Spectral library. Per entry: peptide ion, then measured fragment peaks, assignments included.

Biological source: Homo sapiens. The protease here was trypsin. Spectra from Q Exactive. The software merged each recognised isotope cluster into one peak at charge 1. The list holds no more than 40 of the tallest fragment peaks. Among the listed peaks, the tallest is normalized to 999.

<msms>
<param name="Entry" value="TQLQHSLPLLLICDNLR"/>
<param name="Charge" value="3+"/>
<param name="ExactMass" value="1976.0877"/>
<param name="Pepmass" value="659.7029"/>
<m_z>110.072 115.087 120.081 123.156 129.102 136.076 143.117 157.097 171.113 175.120 183.149 199.181 201.123 211.145 227.176 228.134 230.113 249.160 319.466 402.245 410.319 444.240 453.248 495.787 514.237 578.800 608.314 620.283 677.339 695.344 733.368 735.358 790.420 808.430 846.451 896.371 949.782 959.525 1018.564 1131.639</m_z>
<ab>413 47 245 43 177 607 44 54 75 261 254 181 62 158 77 63 41 203 43 368 41 50 126 44 50 44 55 865 60 85 999 55 333 548 710 132 42 220 239 56</ab>
<label>"H immonium" "" "" "" "" "" "" "" "" "y1" "int. LP-CO" "int. LL-CO" "int. SL" "int. LP" "int. LL" "int. NL" "b2" "" "" "y3" "" "b8-H2O++" "b8++" "" "" "" "b5" "y5" "b6-H2O" "b6" "y6" "" "b7-H2O" "b7" "y7" "" "" "y8" "b9" "b10"</label>
</msms>
Certainty: confident

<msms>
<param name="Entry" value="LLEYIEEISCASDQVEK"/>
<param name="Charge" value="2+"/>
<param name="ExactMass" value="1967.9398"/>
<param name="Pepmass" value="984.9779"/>
<m_z>110.072 120.081 129.103 136.076 147.113 199.181 227.176 243.134 249.159 258.145 259.093 265.119 277.154 293.113 331.126 356.218 372.177 375.226 388.187 406.196 474.261 485.266 491.289 503.280 519.280 535.240 618.310 632.365 648.326 705.341 761.407 776.372 879.388 966.418 967.435 1079.505 1208.543 1319.583 1337.592 1450.655</m_z>
<ab>67 143 63 265 70 886 999 321 225 69 126 156 160 351 69 849 178 69 139 430 65 142 237 276 459 178 136 60 115 232 107 493 308 799 199 522 349 153 725 176</ab>
<label>"" "" "y1-H2O" "Y immonium" "y1" "a2" "b2" "int. LE" "int. YI-CO" "y2-H2O" "int. EE" "int. EY-CO" "int. YI" "int. EY" "int. SDQ" "b3" "int. IEE" "y3" "int. LEY-H2O" "int. LEY" "" "y4-H2O" "a4" "y4" "b4" "int. EYIE" "y5" "b5" "" "y6" "b6" "y7" "y8" "y9" "" "y10" "y11" "y12-H2O" "y12" ""</label>
</msms>
Certainty: confident

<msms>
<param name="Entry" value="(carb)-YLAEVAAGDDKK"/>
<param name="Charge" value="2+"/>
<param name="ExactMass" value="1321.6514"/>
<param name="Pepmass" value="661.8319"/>
<m_z>102.055 110.072 129.103 136.076 147.113 159.092 175.120 179.082 185.129 199.181 201.087 207.077 227.176 249.160 251.150 275.208 277.154 314.172 320.161 338.182 390.235 391.198 414.213 430.158 520.241 562.286 604.304 633.321 704.358 803.427 830.385 853.407 914.456 932.471 993.448 1003.506 1094.538 1116.586 1327.763 1769.969</m_z>
<ab>119 115 512 817 133 105 90 732 113 187 229 999 126 194 117 282 163 159 902 212 145 472 202 92 191 281 175 373 702 565 179 172 142 498 82 799 113 174 137 163</ab>
<label>"E immonium" "" "y1-H2O" "Y immonium" "y1" "" "" "a1" "int. LA" "" "int. AE" "b1" "" "" "" "y2" "" "int. LAE" "b2" "" "y3" "b3" "" "" "b4" "y5" "" "y6" "y7" "y8" "" "" "y9-H2O" "y9" "" "y10" "" "y11" "" ""</label>
</msms>
Certainty: fairly confident